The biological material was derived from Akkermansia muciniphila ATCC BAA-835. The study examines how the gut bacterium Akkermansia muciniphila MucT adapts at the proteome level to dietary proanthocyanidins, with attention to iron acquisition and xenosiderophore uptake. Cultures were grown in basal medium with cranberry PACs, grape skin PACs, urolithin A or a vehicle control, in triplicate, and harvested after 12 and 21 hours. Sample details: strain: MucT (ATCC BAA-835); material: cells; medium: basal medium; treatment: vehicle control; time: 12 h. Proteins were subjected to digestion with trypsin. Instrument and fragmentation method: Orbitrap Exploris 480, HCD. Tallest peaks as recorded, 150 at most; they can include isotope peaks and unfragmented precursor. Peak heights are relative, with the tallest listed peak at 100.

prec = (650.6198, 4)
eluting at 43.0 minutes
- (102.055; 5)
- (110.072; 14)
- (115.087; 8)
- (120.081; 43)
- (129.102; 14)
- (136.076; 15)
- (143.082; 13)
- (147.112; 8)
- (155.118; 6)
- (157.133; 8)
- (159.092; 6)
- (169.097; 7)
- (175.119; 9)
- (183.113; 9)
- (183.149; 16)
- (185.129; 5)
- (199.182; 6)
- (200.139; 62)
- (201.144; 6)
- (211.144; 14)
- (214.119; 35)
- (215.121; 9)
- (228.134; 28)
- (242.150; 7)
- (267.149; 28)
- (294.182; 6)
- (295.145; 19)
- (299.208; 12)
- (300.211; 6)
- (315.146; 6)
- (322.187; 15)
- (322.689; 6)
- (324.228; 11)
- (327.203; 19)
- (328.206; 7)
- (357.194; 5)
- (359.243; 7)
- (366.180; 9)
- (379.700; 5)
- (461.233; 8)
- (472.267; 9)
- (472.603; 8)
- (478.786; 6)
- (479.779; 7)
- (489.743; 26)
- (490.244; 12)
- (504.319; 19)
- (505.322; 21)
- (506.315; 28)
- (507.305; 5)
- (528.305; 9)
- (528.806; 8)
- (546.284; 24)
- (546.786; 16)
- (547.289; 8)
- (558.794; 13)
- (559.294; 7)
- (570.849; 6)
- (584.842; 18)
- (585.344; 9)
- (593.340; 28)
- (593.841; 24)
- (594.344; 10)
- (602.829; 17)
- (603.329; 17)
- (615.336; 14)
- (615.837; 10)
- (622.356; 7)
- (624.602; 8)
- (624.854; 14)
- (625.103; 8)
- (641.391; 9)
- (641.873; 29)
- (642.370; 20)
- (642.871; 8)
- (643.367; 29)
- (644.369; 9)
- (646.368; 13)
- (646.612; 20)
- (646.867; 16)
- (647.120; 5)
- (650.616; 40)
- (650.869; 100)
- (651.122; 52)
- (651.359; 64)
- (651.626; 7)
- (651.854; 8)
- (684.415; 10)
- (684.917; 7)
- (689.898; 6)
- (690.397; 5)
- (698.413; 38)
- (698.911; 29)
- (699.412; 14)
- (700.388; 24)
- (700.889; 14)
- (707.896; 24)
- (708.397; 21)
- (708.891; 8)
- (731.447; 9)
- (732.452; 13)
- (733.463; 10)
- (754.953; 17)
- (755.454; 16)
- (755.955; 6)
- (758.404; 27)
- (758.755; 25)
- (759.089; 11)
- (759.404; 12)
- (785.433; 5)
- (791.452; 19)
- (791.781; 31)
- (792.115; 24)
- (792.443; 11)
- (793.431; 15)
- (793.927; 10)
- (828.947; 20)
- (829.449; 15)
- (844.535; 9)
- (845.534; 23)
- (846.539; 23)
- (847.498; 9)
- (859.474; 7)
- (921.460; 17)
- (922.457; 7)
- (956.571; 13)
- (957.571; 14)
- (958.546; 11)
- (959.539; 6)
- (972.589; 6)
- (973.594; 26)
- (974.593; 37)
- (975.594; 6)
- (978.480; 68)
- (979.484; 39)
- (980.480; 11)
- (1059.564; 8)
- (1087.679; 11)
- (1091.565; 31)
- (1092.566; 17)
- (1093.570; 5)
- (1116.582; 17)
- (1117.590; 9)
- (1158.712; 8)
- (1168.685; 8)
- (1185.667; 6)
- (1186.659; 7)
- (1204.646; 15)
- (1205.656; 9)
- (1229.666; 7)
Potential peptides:
1. NLVKRLQGFEPILLGYDHFLAR | near certain, 99%
Error: +2.5 ppm; Intensity explained: 58%; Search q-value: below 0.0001; From protein: D-3-phosphoglycerate dehydrogenase (Amuc_0705, B2UQ07); Species: Akkermansia muciniphila; Order not shown by the fragments: N1-L2, K4-E10
Explained peaks: 102.055 is E immonium; 110.072 is H immonium; 120.081 is F immonium; 136.076 is Y immonium; 157.133 is LA-CO internal; 175.119 is y1; 183.149 is PI-CO internal; 185.129 is LA internal; 200.139 is a2; 201.144 is a2 isotope; 211.144 is PI internal; 228.134 is b2; 242.150 is LQ internal; 299.208 is a3; 322.187 is y5^2; 322.689 is y5^2 isotope; 324.228 is PIL internal; 327.203 is b3; 328.206 is b3 isotope; 359.243 is y3; 379.700 is y6^2; 461.233 is y7^2; 472.267 is y12^3; 472.603 is y12^3 isotope; 489.743 is y8^2; 490.244 is y8^2 isotope; 506.315 is y4; 546.284 is y9^2; 546.786 is y9^2 isotope; 547.289 is y9^2 2nd isotope; 593.340 is b10^2; 593.841 is y20^4; 602.829 is y10^2; 603.329 is y10^2 isotope; 641.873 is b11^2; 642.370 is b11^2 isotope; 642.871 is b11^2 2nd isotope; 643.367 is y5; 644.369 is y5 isotope; 646.368 is prec-NH3^4; 650.616 is prec^4; 650.869 is prec^4 isotope; 651.122 is prec^4 2nd isotope; 689.898 is b12-NH3^2; 690.397 is b12-NH3^2 isotope; 698.413 is b12^2; 698.911 is b12^2 isotope; 699.412 is b12^2 2nd isotope; 707.896 is y12^2; 708.397 is y12^2 isotope; 754.953 is b13^2; 755.454 is b13^2 isotope; 755.955 is b13^2 2nd isotope; 758.404 is y6; 759.404 is y6 isotope; 785.433 is b20^3; 791.452 is y20^3; 791.781 is y20^3 isotope; 792.115 is y20^3 2nd isotope; 792.443 is y20^3 3rd isotope; 921.460 is y7; 922.457 is y7 isotope; 978.480 is y8; 979.484 is y8 isotope; 980.480 is y8 2nd isotope; 1091.565 is y9; 1092.566 is y9 isotope; 1093.570 is y9 2nd isotope; 1185.667 is b10; 1186.659 is y20^2; 1204.646 is y10; 1205.656 is y10 isotope
Probable second peptide in the scan: AAAIQLNLPLFK (2+, m/z 649.90): 143.082 is b2; 147.112 is y1; 214.119 is b3; 294.182 is y2; 504.319 is y4; 731.447 is y6; 844.535 is y7; 972.589 is y8